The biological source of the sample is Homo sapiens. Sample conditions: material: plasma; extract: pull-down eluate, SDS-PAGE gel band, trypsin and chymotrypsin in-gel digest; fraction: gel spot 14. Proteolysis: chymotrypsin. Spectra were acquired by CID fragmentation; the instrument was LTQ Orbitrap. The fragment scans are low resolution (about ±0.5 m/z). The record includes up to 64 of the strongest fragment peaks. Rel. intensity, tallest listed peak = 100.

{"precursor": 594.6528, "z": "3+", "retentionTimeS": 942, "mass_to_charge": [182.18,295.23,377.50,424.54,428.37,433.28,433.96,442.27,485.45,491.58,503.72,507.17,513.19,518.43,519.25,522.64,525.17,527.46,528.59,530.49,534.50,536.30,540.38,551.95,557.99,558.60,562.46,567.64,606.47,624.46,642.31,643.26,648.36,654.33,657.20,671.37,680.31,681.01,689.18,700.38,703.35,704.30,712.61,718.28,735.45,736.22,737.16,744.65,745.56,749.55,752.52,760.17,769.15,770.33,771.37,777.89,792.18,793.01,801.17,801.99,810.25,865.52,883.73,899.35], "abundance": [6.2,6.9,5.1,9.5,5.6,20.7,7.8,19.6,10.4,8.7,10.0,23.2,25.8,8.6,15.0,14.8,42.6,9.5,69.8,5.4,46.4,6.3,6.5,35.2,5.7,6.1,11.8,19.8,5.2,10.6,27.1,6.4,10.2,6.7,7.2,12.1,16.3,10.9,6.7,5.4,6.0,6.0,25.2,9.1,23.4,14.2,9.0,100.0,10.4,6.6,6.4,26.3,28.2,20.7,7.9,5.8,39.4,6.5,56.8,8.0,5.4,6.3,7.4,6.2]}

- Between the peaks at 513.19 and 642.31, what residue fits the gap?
  Peak-to-peak difference 129.12; matches glutamate (E), residue mass 129.04.

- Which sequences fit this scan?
  ERNIEKISM(ox)LEKIY
Probability: 99%

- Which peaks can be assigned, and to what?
  y1 = 182.18, b7-H2O++ = 433.28, b7++ = 442.27, y8++ = 507.17, b4 = 513.19, b13+++ = 534.50, y13+++ or y4 = 551.95, b5 = 642.31, b5 isotope = 643.26, y5-NH3 = 648.36, b11-H2O++ = 671.37, b11++ = 680.31, b12-H2O++ = 735.45, b12++ = 744.65, b13++ = 801.17, b7-H2O = 865.52, y7 = 899.35

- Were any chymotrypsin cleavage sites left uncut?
  1; cleavage was missed after L10.

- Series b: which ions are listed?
  b4, b5, b7, b11, b12 and b13.